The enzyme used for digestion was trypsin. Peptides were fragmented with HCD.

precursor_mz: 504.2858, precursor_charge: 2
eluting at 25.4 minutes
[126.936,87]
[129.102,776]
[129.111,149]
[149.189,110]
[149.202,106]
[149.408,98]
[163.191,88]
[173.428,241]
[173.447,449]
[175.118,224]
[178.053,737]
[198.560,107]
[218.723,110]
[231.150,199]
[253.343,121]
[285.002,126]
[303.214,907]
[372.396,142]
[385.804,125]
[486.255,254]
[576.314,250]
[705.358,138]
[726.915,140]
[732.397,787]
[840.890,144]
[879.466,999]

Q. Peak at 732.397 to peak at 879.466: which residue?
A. The step is 147.069; phenylalanine (F) has residue mass 147.068 and matches it.

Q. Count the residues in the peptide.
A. Residues: 9.

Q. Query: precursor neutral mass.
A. First m/z − 1.00728, then × 2: 1006.557 Da.

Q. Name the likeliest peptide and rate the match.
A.
1. KFGVASDKR: almost certain, 99%

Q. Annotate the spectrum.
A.
ion	m/z
y1+ +R	175.118
y2+ +K	303.214
y5+ +ASD	576.314
y7+ +GV	732.397
y8+ +F	879.466
b7+	705.358

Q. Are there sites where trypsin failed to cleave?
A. 2 in total, after K1 and K8.

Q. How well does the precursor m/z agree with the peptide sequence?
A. Error in ppm: +1.1 (calculated m/z 504.2853).

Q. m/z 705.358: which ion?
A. m/z: 705.358 | Ion: b7+ | Description: the first 7 residues (KFGVASD), charge 1+